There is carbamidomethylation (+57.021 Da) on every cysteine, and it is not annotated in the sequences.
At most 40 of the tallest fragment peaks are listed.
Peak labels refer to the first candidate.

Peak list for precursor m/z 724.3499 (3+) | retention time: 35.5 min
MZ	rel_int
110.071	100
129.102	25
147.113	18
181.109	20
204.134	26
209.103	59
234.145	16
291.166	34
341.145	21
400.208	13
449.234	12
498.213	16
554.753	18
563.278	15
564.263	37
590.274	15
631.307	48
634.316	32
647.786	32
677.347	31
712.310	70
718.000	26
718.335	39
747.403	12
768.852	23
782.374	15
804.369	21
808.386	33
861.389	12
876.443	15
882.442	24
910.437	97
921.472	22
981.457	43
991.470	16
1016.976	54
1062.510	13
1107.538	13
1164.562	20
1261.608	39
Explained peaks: y1 +K 147.113, y2 +S 234.145, y6 564.263, y7 +L 677.347, y8 +M 808.386, y9 +L 921.472, y11 +GE 1107.538, y12 +G 1164.562, y13 +P 1261.608, y13(2+) 631.307, b7 782.374, b8 +Q 910.437, y1-H2O 129.102, a8 882.442, int PGGE 341.145
Top candidate: LNRDPEGQPGGELMLGGTDSK (near certain)
Molecular formula: C89H147N27O34S
Calculated mass: 2170.0324 Da
Precursor error: -2.1 ppm
Explained intensity: 38%
Precursor neutral mass: 2170.028 Da
Order not fixed by the main ion series: L1-G7, G11-E12, G16-D19

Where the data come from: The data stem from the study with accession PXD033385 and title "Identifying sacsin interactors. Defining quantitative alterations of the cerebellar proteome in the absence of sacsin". The study covers Homo sapiens and Mus musculus. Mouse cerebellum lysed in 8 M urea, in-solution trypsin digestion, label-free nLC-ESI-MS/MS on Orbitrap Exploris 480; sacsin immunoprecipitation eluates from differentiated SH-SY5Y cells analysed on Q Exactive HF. Sample details: strain: C57BL/6; material: cerebellum; genotype: Sacs knockout; extract: whole tissue lysate (8 M urea); method: Orbitrap Exploris 480. The digestion used trypsin. Precursors were fragmented using HCD.